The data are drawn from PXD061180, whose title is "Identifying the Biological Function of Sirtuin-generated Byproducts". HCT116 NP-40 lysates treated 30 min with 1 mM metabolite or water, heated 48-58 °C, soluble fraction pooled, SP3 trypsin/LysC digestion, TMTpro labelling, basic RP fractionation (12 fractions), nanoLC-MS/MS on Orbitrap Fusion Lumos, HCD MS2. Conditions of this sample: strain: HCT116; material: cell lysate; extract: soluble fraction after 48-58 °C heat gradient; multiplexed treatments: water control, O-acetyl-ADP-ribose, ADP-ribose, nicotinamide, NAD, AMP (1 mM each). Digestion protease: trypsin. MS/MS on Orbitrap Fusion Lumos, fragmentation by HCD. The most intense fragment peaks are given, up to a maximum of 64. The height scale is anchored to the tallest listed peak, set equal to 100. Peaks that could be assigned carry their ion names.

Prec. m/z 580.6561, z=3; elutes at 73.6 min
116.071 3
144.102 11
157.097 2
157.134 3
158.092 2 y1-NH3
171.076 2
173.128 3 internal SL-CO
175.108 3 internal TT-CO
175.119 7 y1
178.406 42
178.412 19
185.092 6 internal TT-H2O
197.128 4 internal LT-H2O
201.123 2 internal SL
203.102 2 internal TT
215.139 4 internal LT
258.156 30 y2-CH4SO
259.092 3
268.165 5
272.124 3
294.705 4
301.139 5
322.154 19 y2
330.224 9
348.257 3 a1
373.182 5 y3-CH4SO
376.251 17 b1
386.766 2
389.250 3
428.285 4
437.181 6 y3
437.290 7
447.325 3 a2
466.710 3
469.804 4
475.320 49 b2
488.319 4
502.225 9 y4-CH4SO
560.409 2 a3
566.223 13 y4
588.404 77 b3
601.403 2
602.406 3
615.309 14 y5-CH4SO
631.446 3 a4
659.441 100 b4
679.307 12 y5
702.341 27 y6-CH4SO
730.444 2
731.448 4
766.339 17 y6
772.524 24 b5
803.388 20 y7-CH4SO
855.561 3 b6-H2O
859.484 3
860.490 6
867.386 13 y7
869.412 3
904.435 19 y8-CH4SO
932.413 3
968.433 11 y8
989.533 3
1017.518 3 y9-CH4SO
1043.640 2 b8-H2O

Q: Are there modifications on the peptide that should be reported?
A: Yes. Present: a TMTpro tag on the N-terminus and oxidation on M12.

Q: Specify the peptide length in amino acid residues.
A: Its length is 13 residues.

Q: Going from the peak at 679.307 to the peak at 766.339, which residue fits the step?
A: Gap: 87.032 | Match: serine (S) | Residue mass: 87.032

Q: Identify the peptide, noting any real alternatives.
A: (tmtpro)-AVLALTTSLEDM(ox)R
Match confidence: 99%

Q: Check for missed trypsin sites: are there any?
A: None were missed.

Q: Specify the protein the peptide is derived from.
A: C-1-tetrahydrofolate synthase, cytoplasmic (MTHFD1, P11586), residues 571 to 583.

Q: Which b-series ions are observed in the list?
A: b1, b2, b3, b4 and b5.

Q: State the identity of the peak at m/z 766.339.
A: That's y6 at m/z 766.339, in other words the last 6 residues (SLEDMR), charge 1+.